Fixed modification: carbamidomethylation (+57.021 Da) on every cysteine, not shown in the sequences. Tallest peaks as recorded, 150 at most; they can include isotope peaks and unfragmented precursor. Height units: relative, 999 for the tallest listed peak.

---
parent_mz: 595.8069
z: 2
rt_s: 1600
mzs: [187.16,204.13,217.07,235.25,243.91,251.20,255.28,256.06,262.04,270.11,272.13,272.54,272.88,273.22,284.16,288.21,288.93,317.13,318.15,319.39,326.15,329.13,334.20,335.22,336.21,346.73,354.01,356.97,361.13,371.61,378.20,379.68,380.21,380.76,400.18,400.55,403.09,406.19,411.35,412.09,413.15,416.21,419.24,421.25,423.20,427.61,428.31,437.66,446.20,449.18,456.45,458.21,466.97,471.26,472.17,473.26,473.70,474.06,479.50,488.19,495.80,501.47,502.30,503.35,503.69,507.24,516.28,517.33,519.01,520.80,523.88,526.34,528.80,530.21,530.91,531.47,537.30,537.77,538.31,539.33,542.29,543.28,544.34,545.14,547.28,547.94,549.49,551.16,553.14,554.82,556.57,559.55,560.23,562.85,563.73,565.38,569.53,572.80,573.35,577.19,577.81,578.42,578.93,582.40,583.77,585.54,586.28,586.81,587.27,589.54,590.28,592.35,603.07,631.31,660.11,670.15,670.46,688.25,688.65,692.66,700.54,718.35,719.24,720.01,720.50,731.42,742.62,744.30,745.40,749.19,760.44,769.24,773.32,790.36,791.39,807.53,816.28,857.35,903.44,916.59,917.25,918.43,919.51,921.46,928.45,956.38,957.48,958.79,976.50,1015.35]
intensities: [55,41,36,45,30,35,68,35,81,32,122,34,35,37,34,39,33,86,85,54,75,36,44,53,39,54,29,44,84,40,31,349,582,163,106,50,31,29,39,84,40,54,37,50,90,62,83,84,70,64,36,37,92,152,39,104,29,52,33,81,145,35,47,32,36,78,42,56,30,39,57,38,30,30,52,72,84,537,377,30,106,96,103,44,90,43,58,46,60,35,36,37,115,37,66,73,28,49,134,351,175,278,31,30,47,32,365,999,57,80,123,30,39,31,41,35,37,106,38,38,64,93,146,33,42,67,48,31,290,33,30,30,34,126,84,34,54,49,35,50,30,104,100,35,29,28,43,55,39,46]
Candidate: LSSSAGGSAGQLR
Reliability: near certain, 99%
Monoisotopic mass: 1189.6051 Da | Precursor mass error: -4.9 ppm | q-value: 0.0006
Peak assignments: [(416.21, "y_3+"), (446.20, "b_5+"), (473.26, "y_4+"), (495.80, "y_11++"), (542.29, "b_7-H2O+"), (544.34, "y_5+"), (560.23, "b_7+"), (586.81, "precursor-H2O++"), (631.31, "y_6+"), (688.25, "y_7+"), (718.35, "b_9+"), (745.40, "y_8+")]

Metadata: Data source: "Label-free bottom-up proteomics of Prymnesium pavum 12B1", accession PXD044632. Source organism: Prymnesium parvum. Conditions of this sample: strain: 12B1; material: lyophilized cell pellet; extract: tryptic peptides (urea/SDS lysate). Protease used: trypsin. The instrument was Orbitrap Fusion, and the fragmentation method was CID. Fragment m/z values are accurate only to about 0.5.